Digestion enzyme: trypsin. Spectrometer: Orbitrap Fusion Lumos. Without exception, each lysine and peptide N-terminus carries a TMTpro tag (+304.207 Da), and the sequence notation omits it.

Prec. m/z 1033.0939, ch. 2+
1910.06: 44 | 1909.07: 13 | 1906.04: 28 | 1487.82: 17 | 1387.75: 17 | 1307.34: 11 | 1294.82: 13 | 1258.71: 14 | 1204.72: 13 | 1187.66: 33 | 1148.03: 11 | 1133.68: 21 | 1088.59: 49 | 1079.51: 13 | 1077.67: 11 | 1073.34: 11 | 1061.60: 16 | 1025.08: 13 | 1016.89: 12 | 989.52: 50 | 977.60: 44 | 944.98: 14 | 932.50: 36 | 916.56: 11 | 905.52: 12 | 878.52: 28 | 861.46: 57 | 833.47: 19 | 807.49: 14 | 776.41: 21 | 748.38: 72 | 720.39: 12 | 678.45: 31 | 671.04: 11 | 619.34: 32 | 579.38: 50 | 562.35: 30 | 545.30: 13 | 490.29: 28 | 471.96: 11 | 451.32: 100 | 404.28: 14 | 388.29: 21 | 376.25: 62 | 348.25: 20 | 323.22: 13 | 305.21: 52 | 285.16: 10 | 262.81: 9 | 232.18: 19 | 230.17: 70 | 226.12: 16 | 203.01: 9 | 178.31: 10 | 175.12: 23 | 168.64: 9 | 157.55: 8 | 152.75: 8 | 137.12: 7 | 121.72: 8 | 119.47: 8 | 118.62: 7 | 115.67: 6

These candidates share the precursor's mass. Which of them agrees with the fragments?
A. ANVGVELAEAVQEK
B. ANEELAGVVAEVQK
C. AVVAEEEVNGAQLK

ANEELAGVVAEVQK, listed as B.

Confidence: high, 99%
Marked peaks: whole tag (305.21) | a1 (348.25) | b1 (376.25) | y1 (451.32) | b2 (490.29) | y2-NH3 (562.35) | y2 (579.38) | b3 (619.34) | y3 (678.45) | b4 (748.38) | y4 (807.49) | a5 (833.47) | b5 (861.46) | y5 (878.52) | b6 (932.50) | y6 (977.60) | b7 (989.52) | b8 (1088.59) | y8 (1133.68) | b9 (1187.66) | y9 (1204.72) | b10 (1258.71) | b11 (1387.75)